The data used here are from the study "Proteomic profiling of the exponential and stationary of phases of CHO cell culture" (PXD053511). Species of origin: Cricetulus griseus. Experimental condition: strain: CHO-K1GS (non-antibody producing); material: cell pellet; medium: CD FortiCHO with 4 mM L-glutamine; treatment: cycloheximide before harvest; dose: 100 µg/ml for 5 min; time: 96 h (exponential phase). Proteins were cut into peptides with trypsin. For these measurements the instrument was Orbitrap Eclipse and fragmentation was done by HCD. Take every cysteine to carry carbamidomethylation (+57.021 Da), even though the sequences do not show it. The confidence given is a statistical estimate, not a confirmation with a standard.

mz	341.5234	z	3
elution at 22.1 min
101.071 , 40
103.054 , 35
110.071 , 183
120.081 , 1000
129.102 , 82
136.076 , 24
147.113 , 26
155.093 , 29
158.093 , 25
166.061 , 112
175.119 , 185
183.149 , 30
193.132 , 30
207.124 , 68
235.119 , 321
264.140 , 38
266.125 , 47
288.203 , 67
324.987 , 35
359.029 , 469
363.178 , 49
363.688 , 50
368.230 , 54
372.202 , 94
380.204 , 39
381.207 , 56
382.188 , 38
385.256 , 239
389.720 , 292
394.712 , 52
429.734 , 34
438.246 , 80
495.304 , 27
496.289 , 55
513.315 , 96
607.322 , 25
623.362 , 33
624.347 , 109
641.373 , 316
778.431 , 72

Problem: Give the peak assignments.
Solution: 175.119 [y1 +R] | 288.203 [y2 +L] | 385.256 [y3 +P] | 193.132 [y3++] | 513.315 [y4 +Q] | 641.373 [y5 +Q] | 778.431 [y6 +H] | 389.720 [y6++] | 438.246 [y7++ +P] | 382.188 [b3 +FPH] | 158.093 [y1-NH3] | 368.230 [y3-NH3] | 495.304 [y4-H2O] | 496.289 [y4-NH3] | 624.347 [y5-NH3] | 381.207 [y6-NH3++] | 429.734 [y7-NH3++] | 207.124 [int PH-CO] | 235.119 [int PH] | 266.125 [int HQ] | 363.178 [int PHQ] | 101.071 [Imm-Q] | 110.071 [Imm-H] | 120.081 [Imm-F]

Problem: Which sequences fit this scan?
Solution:
1. FPHQQPLR (confidence 0.99)

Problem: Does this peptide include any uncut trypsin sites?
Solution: The peptide contains none.

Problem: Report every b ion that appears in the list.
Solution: b3.

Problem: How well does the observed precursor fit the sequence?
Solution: Using the theoretical m/z of 341.5225, one obtains an error of +2.6 ppm.

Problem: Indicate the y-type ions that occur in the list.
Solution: y1, y2, y3, y4, y5, y6 and y7.